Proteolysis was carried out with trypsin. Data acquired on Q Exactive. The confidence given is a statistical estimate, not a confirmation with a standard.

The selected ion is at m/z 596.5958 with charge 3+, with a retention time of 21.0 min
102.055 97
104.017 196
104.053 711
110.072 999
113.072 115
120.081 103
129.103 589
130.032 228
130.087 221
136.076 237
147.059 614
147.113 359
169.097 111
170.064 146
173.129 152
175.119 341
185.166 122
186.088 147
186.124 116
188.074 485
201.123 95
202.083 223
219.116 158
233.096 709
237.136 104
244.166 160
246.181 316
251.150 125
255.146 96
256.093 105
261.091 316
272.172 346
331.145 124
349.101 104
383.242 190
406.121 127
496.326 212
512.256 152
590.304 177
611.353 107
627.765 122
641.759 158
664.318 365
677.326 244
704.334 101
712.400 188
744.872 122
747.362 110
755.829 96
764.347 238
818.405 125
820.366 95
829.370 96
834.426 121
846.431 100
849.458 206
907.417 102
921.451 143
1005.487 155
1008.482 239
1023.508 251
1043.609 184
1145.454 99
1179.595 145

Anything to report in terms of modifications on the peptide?
Yes, the peptide bears propionamide on C3, propionamide on C4 and propionamide on C7.

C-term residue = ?
Residue: lysine (K).

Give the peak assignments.
| m/z | ion |
|---|---|
| 147.113 | y1+ +K |
| 246.181 | y2+ +V |
| 383.242 | y3+ +H |
| 496.326 | y4+ +L |
| 611.353 | y5+ +D |
| 712.400 | y6+ +T |
| 849.458 | y7+ +H |
| 1023.508 | y8+ +C[+71.0371] |
| 512.256 | y8++ |
| 1179.595 | y10+ +GV |
| 590.304 | y10++ |
| 677.326 | y11++ +C[+71.0371] |
| 764.347 | y12++ +C[+71.0371] |
| 261.091 | b2+ +ME |
| 129.103 | y1-H2O+ |
| 130.087 | y1-NH3+ |
| 1005.487 | y8-H2O+ |
| 755.829 | y12-NH3++ |
| 233.096 | a2+ |
| 237.136 | int HV |
| 251.150 | int LH |
| 331.145 | int C[+71.0371]GV |
| 349.101 | int C[+71.0371]C[+71.0371] |
| 406.121 | int C[+71.0371]C[+71.0371]G |
| 102.055 | imm E |
| 104.053 | imm M |
| 110.072 | imm H |

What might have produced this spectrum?
1) MEC[+71.0371]C[+71.0371]GVC[+71.0371]HTDLHVK 99%

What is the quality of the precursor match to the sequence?
By calculation the m/z is 596.5947, which means an error of +1.8 ppm.

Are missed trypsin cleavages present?
Zero missed sites.

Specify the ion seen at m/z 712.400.
The ion at m/z 712.400 is y6+, corresponding to the last 6 residues (TDLHVK), charge 1+.

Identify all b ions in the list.
b2.